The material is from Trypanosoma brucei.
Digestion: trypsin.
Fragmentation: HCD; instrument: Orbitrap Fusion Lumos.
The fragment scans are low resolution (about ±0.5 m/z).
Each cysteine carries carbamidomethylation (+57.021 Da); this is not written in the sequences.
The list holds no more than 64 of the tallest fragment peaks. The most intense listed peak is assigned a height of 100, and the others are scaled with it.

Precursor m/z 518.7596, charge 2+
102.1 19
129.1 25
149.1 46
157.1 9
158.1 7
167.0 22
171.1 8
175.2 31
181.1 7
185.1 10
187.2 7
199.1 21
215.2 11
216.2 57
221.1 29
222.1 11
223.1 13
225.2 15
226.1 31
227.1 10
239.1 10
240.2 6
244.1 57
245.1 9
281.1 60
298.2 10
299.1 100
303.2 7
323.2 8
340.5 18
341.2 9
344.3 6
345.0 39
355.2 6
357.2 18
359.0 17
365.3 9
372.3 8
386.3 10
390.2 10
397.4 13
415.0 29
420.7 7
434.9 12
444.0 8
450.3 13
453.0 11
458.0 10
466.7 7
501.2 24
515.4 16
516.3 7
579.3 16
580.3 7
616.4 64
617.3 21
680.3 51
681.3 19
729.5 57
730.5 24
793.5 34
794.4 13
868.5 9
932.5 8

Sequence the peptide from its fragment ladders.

The precursor sits at m/z 518.7596 with charge 2+, so the neutral mass is 1035.505 Da.

y fragments, read from the C-terminus, starting with one water and one proton (19.018):
y1 175.2: +156.2 = R
y2 303.2: +128.0 = K/Q
y3 450.3: +147.1 = a gap consistent with F, or M(+15.99)
y4 579.3: +129.0 = E
y5 680.3: +101.0 = T
y6 793.5: +113.2 = L/I
Remainder from the last y ion to MH+: 243.0 = a gap that could be D + K/Q, or E + N, or G + W, or R + S

Reading the b ions from the N-terminus, with a proton (1.007) as the start:
b2 244.1: +243.1 = a gap that could be D + K/Q, or E + N, or G + W, or R + S
b3 357.2: +113.1 = L/I

Sequence with mass gaps: [gap 243.1]LTE[gap 147.1](K/Q)R. Each L may be isoleucine.

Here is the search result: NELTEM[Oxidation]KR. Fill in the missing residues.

243.1: NE, 243.086 by calculation
147.1: M[Oxidation], 147.035 by calculation
Peptide mass: 1035.502 Da (calculated).

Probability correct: 0.99
Fragment matches:
157.1,y(1)-18
175.2,y(1)
216.2,a(2)
226.1,b(2)-18
244.1,b(2)
303.2,y(2)
357.2,b(3)
397.4,y(6)(2+)
450.3,y(3)
579.3,y(4)
580.3,y(4) isotope
680.3,y(5)
681.3,y(5) isotope
793.5,y(6)
794.4,y(6) isotope